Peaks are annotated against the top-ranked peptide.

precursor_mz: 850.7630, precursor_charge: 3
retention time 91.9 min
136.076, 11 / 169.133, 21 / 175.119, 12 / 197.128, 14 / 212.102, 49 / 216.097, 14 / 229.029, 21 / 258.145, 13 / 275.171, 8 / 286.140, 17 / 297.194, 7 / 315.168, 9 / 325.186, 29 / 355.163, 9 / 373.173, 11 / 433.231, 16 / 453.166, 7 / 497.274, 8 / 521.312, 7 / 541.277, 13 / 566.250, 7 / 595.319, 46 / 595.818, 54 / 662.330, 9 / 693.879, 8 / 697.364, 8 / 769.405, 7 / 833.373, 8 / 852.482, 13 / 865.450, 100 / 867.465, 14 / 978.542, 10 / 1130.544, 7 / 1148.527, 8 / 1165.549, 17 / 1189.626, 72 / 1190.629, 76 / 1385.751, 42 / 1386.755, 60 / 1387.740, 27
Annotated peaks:
| m/z | ion |
|---|---|
| 136.076 | Y immonium |
| 169.133 | internal VP-CO |
| 197.128 | internal VP |
| 212.102 | internal PN |
| 216.097 | internal SQ |
| 258.145 | a3 |
| 275.171 | y3 |
| 286.140 | b3 |
| 315.168 | internal SQV |
| 325.186 | internal QVP |
| 355.163 | b4-H2O |
| 373.173 | b4 |
| 433.231 | y9++ |
| 453.166 | internal SSYD |
| 521.312 | internal PVPNL |
| 541.277 | y5 |
| 595.319 | y12++ |
| 595.818 | y12++ iso1 |
| 697.364 | y7 |
| 833.373 | b8-H2O |
| 865.450 | y9 |
| 978.542 | y10 |
| 1148.527 | b11-NH3 |
| 1165.549 | b11 |
| 1189.626 | y12 |
| 1190.629 | y12 iso1 |
| 1385.751 | y14 |
| 1386.755 | y14 iso1 |
Putative peptide: DGLSSYDLSQVPVPNLPAGVHEAGK
Match probability: 0.90
Modified residues: none
Backbone bonds with an ion: 9 of 24
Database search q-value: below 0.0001
From protein: Aryl hydrocarbon receptor nuclear translocator 2 (ARNT2, Q9HBZ2)
Residues: 454-478
Organism: Homo sapiens
Precursor neutral mass: 2549.267 Da
Order taken from the database: D1-L3, S5-V11, P12-V13, P14-N15, P17-A18, G19-V20, H21-E22, A23-K25

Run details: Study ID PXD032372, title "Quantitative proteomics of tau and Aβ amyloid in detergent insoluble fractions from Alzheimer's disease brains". Species: Homo sapiens. Sample details: material: frontal cortex; clinical group: Alzheimer's disease. Peptides were produced with trypsin as the protease. Which instrument and fragmentation? Orbitrap Eclipse and HCD.